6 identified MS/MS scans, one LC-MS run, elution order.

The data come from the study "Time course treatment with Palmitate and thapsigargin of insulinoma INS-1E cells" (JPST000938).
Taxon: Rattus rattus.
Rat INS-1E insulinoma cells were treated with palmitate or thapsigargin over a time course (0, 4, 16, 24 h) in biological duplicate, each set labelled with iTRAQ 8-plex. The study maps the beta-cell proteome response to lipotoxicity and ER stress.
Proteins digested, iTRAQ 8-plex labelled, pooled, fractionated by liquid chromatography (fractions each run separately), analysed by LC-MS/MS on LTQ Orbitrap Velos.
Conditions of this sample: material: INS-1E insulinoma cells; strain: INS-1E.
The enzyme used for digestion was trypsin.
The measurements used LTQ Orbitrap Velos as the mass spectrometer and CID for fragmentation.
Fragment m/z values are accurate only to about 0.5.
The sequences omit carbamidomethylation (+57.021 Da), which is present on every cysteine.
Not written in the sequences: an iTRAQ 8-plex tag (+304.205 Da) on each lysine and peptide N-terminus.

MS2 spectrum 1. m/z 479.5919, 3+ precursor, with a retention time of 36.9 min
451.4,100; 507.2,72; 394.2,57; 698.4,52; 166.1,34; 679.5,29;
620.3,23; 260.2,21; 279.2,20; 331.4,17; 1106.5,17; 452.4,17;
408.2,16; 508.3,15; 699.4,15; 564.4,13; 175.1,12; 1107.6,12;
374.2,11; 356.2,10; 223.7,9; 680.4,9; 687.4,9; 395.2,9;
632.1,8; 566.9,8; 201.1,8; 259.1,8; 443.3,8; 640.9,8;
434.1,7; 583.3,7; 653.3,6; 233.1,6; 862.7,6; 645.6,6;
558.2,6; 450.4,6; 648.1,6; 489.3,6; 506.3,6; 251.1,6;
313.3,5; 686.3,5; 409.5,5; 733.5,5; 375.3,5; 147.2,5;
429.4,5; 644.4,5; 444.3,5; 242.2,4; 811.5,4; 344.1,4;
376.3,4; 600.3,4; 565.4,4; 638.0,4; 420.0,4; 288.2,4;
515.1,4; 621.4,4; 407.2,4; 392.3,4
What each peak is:
y1 +R: 175.1
y2^2 +R: 166.1
y3^2 +D: 223.7
y4^2 +E: 288.2
b1 +S: 392.3
b2 +D: 507.2
b3 +L: 620.3
b4 +L: 733.5
b7 +EED: 1106.5
b8^2 +R: 632.1
y4-H2O^2: 279.2
y5-H2O: 686.3
b2-H2O: 489.3
b2 M+1: 508.3
b3 M+1: 621.4
b7 M+1: 1107.6
First choice: SDLLEEDRR - high

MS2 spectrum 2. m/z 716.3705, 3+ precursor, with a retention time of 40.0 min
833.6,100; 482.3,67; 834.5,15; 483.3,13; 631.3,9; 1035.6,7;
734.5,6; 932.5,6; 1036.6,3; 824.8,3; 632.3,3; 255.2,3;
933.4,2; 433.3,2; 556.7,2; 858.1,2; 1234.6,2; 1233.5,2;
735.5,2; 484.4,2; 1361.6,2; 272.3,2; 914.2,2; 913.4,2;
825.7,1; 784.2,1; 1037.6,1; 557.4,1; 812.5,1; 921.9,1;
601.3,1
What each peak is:
y4: 482.3
y8: 812.5
y11^2 +SGR: 556.7
y17^2: 858.1
b1 +Q: 433.3
b4 +SVD: 734.5
b7 +SVD: 1035.6
b14^2: 833.6
y2-NH3: 255.2
y4 M+1: 483.3
b4 M+1: 735.5
b7 M+1: 1036.6
First choice: QSVDSVDSGRGTGDPLPR - fairly high

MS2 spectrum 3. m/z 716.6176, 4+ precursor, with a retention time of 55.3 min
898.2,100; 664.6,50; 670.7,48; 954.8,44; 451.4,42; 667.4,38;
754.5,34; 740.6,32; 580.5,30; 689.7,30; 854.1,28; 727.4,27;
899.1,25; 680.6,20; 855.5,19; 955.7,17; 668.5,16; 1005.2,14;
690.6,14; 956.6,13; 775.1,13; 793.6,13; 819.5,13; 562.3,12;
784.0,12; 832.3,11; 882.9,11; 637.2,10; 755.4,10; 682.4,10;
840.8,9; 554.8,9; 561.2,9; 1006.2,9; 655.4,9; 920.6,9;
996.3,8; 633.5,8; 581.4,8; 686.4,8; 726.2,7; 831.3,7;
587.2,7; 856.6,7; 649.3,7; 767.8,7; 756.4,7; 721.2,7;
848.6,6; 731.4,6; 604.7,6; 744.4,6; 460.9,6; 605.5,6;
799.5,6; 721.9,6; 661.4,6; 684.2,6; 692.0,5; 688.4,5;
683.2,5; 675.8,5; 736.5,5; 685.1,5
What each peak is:
y1 +K: 451.4
y2 +E: 580.5
y3 +S: 667.4
y4 +S: 754.5
y5 +T: 855.5
y6 +T: 956.6
b4: 793.6
b9^2: 633.5
b11^2 +LT: 740.6
b12^2 +S: 784.0
b14^2 +LD: 898.2
b15^2 +L: 954.8
b16^2 +T: 1005.2
y4-H2O: 736.5
b3-NH3: 661.4
b12-H2O^2: 775.1
b16-H2O^2: 996.3
y2 M+1: 581.4
y3 M+1: 668.5
y4 M+1: 755.4
y5 M+1: 856.6
First choice: GRCDEQASGLTSLDLTTSSEK - high

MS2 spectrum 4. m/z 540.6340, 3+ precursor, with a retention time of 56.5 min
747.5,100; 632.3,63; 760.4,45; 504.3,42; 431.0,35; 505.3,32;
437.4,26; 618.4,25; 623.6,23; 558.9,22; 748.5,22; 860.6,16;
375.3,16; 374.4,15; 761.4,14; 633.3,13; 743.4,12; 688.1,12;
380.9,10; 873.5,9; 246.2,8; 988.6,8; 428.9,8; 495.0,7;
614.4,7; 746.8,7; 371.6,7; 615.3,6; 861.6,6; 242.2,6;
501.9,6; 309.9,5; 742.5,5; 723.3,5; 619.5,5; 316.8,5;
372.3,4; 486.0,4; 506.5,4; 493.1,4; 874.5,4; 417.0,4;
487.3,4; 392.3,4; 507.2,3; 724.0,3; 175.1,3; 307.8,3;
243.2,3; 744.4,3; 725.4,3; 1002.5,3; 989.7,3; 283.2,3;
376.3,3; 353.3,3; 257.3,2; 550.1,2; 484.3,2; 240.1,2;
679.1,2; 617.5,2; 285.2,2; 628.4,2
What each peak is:
y1 +R: 175.1
y2 +A: 246.2
y3 +E: 375.3
y4 +E: 504.3
y5 +Q: 632.3
y5^2: 316.8
y6 +Q: 760.4
y6^2: 380.9
y7 +I: 873.5
y7^2: 437.4
y8 +E: 1002.5
y8^2: 501.9
b1 +S: 392.3
b3 +LL: 618.4
b4 +E: 747.5
b4^2: 374.4
b5 +I: 860.6
b5^2: 431.0
b6 +Q: 988.6
b6^2: 495.0
b8^2 +QE: 623.6
b9^2 +E: 688.1
y6-NH3: 743.4
y3 M+1: 376.3
b3 M+1: 619.5
y5 M+1: 633.3
y6-NH3 M+1: 744.4
b4 M+1: 748.5
y6 M+1: 761.4
b5 M+1: 861.6
y7 M+1: 874.5
b6 M+1: 989.7
First choice: SLLEIQQEEAR - high

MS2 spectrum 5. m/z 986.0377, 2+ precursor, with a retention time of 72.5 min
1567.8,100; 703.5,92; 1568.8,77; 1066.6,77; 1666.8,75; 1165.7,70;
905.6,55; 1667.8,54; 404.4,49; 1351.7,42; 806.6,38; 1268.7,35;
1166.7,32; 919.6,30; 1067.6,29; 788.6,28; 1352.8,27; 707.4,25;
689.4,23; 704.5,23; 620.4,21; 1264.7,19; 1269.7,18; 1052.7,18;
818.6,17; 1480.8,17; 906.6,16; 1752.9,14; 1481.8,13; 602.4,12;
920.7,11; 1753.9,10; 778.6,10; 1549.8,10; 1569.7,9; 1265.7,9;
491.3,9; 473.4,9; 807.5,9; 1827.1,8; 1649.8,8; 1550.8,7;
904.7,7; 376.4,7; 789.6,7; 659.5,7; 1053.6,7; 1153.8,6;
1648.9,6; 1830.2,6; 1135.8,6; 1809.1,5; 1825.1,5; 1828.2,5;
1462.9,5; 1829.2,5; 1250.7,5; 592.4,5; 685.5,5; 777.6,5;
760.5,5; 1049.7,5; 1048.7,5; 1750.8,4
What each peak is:
y6: 703.5
y7 +D: 818.6
y8 +T: 919.6
y9 +F: 1066.6
y10 +V: 1165.7
y11 +V: 1264.7
y12 +S: 1351.7
y13 +E: 1480.8
y14 +S: 1567.8
b1 +V: 404.4
b2 +S: 491.3
b3 +E: 620.4
b4 +S: 707.4
b5 +V: 806.6
b6 +V: 905.6
b7 +F: 1052.7
b8 +T: 1153.8
b9 +D: 1268.7
y6-H2O: 685.5
y9-H2O: 1048.7
y9-NH3: 1049.7
y13-H2O: 1462.9
y14-H2O: 1549.8
b2-H2O: 473.4
b4-H2O: 689.4
b5-H2O: 788.6
b8-H2O: 1135.8
b9-H2O: 1250.7
a1: 376.4
a3: 592.4
a5: 778.6
y5 or b3-H2O: 602.4
y6 M+1: 704.5
b5-H2O M+1: 789.6
b5 M+1: 807.5
b6 M+1: 906.6
y8 M+1: 920.7
b7 M+1: 1053.6
y9 M+1: 1067.6
y10 M+1: 1166.7
y11 M+1: 1265.7
b9 M+1: 1269.7
y12 M+1: 1352.8
y13 M+1: 1481.8
y14 M+1: 1568.8
First choice: VSESVVFTDTNSILR - high

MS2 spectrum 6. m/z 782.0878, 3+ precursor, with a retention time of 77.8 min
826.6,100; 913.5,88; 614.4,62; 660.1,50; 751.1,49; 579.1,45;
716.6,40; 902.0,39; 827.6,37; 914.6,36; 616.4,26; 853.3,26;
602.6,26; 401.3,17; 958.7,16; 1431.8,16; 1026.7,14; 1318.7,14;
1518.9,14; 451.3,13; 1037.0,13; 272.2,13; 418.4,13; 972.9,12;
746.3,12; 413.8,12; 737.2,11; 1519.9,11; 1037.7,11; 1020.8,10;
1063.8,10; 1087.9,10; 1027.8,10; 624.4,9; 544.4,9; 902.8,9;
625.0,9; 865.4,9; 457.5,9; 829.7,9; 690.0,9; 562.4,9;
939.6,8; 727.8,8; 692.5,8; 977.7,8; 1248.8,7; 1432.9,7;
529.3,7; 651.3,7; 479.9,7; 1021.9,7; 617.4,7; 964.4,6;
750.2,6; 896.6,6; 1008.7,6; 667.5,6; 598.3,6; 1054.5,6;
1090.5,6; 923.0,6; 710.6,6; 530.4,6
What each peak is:
y2 +PR: 272.2
y3 +E: 401.3
y4 +Q: 529.3
y5 +S: 616.4
y7 +PI: 826.6
y7^2: 413.8
y8 +S: 913.5
y8^2: 457.5
y9 +L: 1026.7
b1 +I: 418.4
b3 +AL: 602.6
b5 +NL: 829.7
b6 +E: 958.7
b6^2: 479.9
b7^2 +E: 544.4
b8^2 +C: 624.4
b9 +A: 1318.7
b9^2: 660.1
b10 +L: 1431.8
b11 +S: 1518.9
b13^2 +PI: 865.4
b15^2 +SQ: 972.9
b16^2 +E: 1037.0
y8-NH3: 896.6
b11-H2O^2: 751.1
b10^2 or b4: 716.6
y5 M+1: 617.4
y7 M+1: 827.6
y8 M+1: 914.6
y9 M+1: 1027.8
b10 M+1: 1432.9
b11 M+1: 1519.9
First choice: IALNLEECALSPISQEPR - high